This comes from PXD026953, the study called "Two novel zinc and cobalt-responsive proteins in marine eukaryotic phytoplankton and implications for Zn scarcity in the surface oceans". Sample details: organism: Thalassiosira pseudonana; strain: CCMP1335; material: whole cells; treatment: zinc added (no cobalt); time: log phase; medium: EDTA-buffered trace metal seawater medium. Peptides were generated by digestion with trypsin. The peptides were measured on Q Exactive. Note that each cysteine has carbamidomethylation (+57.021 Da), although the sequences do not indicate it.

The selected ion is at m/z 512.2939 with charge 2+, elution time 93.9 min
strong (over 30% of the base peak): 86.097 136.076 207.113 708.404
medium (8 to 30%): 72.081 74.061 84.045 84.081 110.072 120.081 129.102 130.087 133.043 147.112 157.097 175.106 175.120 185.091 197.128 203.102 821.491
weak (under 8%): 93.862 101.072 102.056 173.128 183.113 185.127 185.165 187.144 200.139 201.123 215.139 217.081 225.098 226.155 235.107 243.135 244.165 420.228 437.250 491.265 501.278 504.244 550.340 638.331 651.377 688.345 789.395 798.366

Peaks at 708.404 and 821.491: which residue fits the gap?
gap=113.087; residue=leucine or isoleucine (L/I); residue mass=113.084

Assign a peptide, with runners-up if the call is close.
1. TTLGTIYVR	99%

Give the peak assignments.
m/z 175.12: y(1)
m/z 437.25: y(3)
m/z 550.34: y(4)
m/z 651.38: y(5)
m/z 708.40: y(6)
m/z 821.49: y(7)
m/z 203.10: b(2)
m/z 420.23: y(3)-NH3
m/z 185.09: b(2)-H2O
m/z 74.06: a(1)
m/z 175.11: a(2)
m/z 187.14: int(TL-CO)
m/z 197.13: int(TL-H2O)
m/z 215.14: int(TL)
m/z 72.08: V immonium
m/z 86.10: L/I immonium
m/z 136.08: Y immonium

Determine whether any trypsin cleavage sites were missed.
None present.

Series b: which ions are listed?
b2.

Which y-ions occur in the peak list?
y1, y3, y4, y5, y6 and y7.

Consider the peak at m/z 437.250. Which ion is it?
m/z: 437.250 | Ion: y(3) | Description: the last 3 residues (YVR), charge 1+